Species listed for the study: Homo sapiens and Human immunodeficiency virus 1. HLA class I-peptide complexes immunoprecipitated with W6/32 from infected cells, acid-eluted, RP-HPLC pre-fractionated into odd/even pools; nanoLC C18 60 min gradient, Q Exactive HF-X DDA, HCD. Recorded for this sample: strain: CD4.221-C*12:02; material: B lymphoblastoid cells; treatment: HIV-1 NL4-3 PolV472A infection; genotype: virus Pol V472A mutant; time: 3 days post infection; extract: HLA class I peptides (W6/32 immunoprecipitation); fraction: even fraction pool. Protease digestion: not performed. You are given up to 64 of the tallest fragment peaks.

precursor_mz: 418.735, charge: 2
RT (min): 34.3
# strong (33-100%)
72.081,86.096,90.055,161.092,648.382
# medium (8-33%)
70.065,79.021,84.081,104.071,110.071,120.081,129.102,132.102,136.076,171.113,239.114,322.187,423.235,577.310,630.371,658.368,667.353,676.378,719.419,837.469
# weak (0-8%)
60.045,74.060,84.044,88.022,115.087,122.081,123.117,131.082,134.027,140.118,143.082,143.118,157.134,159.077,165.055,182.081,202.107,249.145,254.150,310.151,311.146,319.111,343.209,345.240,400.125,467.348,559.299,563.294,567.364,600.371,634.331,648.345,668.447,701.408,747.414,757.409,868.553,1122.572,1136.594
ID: IAHTPGVAA (very high, 98%)
Modifications: none; Formula: C37H61N11O11; Explained intensity: 65%; From protein: Malate dehydrogenase, mitochondrial (MDH2, P40926); Species: Homo sapiens
Peak assignments: {"70.07": "Imm-P", "72.08": "Imm-V", "74.06": "Imm-T", "86.10": "Imm-L/I", "90.06": "y1", "110.07": "Imm-H", "143.08": "y2-H2O", "143.12": "VA-CO internal", "157.13": "a2", "161.09": "y2", "171.11": "VA internal", "239.11": "HT internal", "254.15": "PGV internal", "310.15": "AHT internal", "322.19": "b3", "423.24": "b4", "559.30": "b6-H2O", "577.31": "b6", "634.33": "y7-H2O", "648.38": "a7", "658.37": "b7-H2O", "676.38": "b7", "719.42": "a8", "747.41": "b8"}